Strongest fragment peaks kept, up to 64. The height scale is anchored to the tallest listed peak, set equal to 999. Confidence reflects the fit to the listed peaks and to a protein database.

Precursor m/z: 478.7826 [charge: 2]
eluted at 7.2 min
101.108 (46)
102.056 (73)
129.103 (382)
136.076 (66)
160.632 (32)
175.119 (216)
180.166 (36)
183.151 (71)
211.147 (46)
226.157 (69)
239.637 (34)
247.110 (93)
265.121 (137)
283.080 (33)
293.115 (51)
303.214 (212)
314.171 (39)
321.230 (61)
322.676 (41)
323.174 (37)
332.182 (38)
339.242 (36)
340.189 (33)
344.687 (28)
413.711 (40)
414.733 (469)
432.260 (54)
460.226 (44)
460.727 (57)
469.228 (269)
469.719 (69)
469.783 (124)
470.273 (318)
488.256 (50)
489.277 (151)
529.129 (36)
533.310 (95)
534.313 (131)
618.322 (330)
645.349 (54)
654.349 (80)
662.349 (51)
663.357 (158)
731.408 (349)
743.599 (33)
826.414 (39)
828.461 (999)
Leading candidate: KPIEGEKR, probability 99%
Calculated mass: 955.5451 Da
Bonds covered: 7 of 7
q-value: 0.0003
Peptide ends: one end was not made by the enzyme
Fragment matches: 175.119: y1, 303.214: y2, 432.260: y3, 489.277: y4, 618.322: y5, 731.408: y6, 828.461: y7, 414.733: y7++, 226.157: b2, 339.242: b3, 654.349: b6, 321.230: b3-H2O, 101.108: a1, 469.783: precursor-H2O++, 470.273: precursor-NH3++, 183.151: internal PI-CO, 211.147: internal PI, 340.189: internal PIE, 102.056: E immonium

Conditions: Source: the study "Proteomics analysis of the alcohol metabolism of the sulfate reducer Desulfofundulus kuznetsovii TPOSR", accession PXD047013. The specimen is from Desulfofundulus sp. TPOSR. Sample conditions: strain: TPOSR (DSM 110707); genome: GCF_011393055.1; material: cells; treatment: lactate (20 mM) as electron donor; time: mid-exponential phase. Proteins were digested with trypsin. Instrument used: Orbitrap Exploris 480. Fragmentation used: HCD.